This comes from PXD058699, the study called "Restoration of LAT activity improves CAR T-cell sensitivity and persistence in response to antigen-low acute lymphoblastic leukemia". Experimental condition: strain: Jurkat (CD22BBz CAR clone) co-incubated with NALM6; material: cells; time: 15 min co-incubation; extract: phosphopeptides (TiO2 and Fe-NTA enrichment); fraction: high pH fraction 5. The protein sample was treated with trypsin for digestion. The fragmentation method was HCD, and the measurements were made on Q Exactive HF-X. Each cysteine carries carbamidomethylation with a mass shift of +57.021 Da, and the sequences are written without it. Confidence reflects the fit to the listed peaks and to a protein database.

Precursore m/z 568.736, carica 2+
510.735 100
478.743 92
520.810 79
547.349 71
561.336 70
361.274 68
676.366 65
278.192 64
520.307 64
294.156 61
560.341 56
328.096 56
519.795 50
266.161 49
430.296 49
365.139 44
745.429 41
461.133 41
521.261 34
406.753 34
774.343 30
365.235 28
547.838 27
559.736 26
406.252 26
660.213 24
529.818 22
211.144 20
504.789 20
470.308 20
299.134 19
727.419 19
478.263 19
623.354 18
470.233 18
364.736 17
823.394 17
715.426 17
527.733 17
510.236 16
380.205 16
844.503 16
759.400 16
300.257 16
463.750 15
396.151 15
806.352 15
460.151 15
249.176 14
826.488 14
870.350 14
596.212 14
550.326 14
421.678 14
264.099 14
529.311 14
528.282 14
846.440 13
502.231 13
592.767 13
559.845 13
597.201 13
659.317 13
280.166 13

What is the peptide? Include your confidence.
QSM[Oxidation]DMS[Phospho]PIK[Label:2H(4)] [high, 99%]

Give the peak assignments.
[(361.274, "y_3"), (528.282, "y_4"), (659.317, "y_5"), (774.343, "y_6"), (430.296, "y_4-H3PO4"), (561.336, "y_5-H3PO4"), (676.366, "y_6-H3PO4"), (823.394, "y_7-H3PO4"), (299.134, "b_3-CH4SO"), (460.151, "b_4-H2O"), (461.133, "b_4-NH3"), (559.736, "prec-H2O++")]

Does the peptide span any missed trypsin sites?
Missed sites: 0.

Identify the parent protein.
ATP-dependent RNA helicase DHX8 (DHX8, Q14562), residues 455 to 463.

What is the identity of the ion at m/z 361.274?
The ion y_3 gives the peak at m/z 361.274; it corresponds to the last 3 residues (PIK), charge 1+.